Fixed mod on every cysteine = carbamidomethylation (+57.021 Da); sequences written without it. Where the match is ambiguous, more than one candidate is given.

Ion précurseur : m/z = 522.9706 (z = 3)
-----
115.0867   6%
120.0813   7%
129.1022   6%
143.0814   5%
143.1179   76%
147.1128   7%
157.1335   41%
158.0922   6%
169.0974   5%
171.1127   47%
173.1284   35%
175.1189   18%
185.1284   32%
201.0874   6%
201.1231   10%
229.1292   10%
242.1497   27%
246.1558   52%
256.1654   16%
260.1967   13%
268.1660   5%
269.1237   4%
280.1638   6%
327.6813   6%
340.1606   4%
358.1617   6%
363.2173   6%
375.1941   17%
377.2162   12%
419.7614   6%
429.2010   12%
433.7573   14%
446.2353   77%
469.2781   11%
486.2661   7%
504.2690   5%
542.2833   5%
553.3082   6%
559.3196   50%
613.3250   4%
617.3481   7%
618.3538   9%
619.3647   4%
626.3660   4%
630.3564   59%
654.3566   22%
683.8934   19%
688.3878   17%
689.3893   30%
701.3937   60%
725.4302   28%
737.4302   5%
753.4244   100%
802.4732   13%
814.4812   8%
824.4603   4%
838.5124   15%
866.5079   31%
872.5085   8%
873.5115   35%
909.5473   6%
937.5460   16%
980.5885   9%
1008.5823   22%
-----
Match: TVERPAVIAAIAEAR (0.99)
Modifications: none; Precursor error: +0.7 ppm; Explained intensity: 71%; Bond coverage: 11 of 14; Organism: Caulobacter vibrioides; Observed mass: 1565.890 Da
Assignments: 115.0867: internal AA-28, 143.0814: internal AA, 157.1335: internal IA-28, 158.0922: y1-17, 169.0974: internal PA, 173.1284: a2, 175.1189: y1, 185.1284: internal IA, 201.0874: internal AE, 201.1231: b2, 229.1292: y2-17, 246.1558: y2, 256.1654: internal IAA, 268.1660: internal PAV, 280.1638: y5(2+), 327.6813: b6(2+), 375.1941: y3, 377.2162: b7(2+), 433.7573: b8(2+), 446.2353: y4, 469.2781: b9(2+), 486.2661: b4, 559.3196: y5, 613.3250: y6-17, 626.3660: a6, 630.3564: y6, 654.3566: b6, 683.8934: y13(2+), 688.3878: b14-17(2+), 701.3937: y7, 725.4302: a7, 753.4244: b7, 814.4812: y8, 838.5124: a8, 866.5079: b8, 909.5473: a9, 937.5460: b9, 980.5885: a10, 1008.5823: b10
Likely also present: AVAIAIEDIK (2+, m/z 521.81): 147.1128: y1, 171.1127: b2, 242.1497: b3, 260.1967: y2, 504.2690: y4, 617.3481: y5, 872.5085: y8

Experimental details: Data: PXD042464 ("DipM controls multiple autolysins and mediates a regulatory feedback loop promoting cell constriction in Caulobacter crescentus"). Species sampled: Caulobacter vibrioides. Sample conditions: strain: NA1000 derivative; material: cells; extract: anti-FLAG co-immunoprecipitation after formaldehyde crosslinking. Protein cleavage by trypsin. Instrument: Q Exactive Plus, HCD.